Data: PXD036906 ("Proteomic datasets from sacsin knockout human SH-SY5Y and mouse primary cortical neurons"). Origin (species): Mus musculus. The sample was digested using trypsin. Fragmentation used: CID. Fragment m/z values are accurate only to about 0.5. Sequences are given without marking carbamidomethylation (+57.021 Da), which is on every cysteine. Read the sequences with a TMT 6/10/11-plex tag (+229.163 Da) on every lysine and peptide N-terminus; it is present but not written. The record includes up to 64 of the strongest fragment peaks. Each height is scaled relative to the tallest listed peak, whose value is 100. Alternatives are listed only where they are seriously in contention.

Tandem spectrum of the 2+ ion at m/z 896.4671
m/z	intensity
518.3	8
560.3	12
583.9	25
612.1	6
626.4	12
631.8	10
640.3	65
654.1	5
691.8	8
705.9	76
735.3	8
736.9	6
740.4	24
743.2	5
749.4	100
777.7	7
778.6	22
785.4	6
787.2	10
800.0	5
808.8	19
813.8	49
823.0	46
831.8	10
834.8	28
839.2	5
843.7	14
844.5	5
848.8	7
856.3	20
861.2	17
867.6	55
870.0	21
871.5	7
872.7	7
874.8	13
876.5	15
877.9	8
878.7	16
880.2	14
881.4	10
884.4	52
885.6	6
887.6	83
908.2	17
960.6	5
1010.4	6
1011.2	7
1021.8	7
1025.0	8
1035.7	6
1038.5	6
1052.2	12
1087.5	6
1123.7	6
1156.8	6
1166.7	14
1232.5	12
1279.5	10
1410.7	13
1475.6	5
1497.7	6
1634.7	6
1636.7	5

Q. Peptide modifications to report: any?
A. No, none.

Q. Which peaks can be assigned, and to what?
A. y(5) (626.4), y(6) +N (740.4), y(8) +PA (908.2), y(11) +PQV (1232.5), y(13) +SR (1475.6), b(3) +SSR (560.3), b(5) +PQ (785.4), b(6) +V (884.4), b(9) +PAN (1166.7), b(9)(2+) (583.9), b(10) +L (1279.5), b(11) +M (1410.7), b(11)(2+) (705.9), b(12) +S (1497.7), b(12)(2+) (749.4), b(13)(2+) +F (823.0), b(6)-NH3 (867.6), b(4)-NH3 or b(10)(2+) (640.3), p-H2O(2+) (887.6)

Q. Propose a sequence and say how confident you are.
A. SSRPQVPANLMSFE [0.99]

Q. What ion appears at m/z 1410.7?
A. You are looking at b(11) at m/z 1410.7, which corresponds to the first 11 residues (SSRPQVPANLM), charge 1+.